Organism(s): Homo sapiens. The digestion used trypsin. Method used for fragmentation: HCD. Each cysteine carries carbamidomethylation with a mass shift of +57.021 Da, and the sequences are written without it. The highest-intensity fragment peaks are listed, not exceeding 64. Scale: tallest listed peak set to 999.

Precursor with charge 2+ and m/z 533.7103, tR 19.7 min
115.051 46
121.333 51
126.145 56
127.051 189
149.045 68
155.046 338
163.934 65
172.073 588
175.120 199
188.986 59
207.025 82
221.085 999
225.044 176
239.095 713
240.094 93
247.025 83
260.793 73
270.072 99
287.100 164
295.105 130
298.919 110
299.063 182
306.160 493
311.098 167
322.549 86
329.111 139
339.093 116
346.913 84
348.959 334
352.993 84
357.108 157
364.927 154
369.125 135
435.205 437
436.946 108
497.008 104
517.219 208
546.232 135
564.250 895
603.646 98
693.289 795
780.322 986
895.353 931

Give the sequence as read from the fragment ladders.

With m/z 533.7103 and charge 2+, the precursor has a neutral mass of 1065.406 Da.

y ladder, read from the C-terminal end, beginning with water plus a proton (19.018):
y1 175.120: +156.102 = R
y2 306.160: +131.040 = M
y3 435.205: +129.045 = E
y4 564.250: +129.045 = E
y5 693.289: +129.039 = E
y6 780.322: +87.033 = S
y7 895.353: +115.031 = D
Interval from the last y ion to the full peptide (MH+): 171.06 = a gap, perhaps G + N

b ladder (N-terminus first), start = proton (1.007):
b2 172.073: +171.066 = a gap, perhaps G + N
b3 287.100: +115.027 = D

The steps fix [gap 171.066]DSEEEMR, where a mass stands for residues that they leave open.

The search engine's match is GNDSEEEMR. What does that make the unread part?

171.066 = GN (calculated 171.064)
Whole peptide: calculated 1065.403 Da, measured 1065.406.

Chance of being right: 0.99
Ions assigned:
| m/z | ion |
|---|---|
| 155.05 | b2-NH3 |
| 172.07 | b2 |
| 175.12 | y1 |
| 270.07 | b3-NH3 |
| 287.10 | b3 |
| 306.16 | y2 |
| 357.11 | b4-NH3 |
| 435.21 | y3 |
| 546.23 | y4-H2O |
| 564.25 | y4 |
| 693.29 | y5 |
| 780.32 | y6 |
| 895.35 | y7 |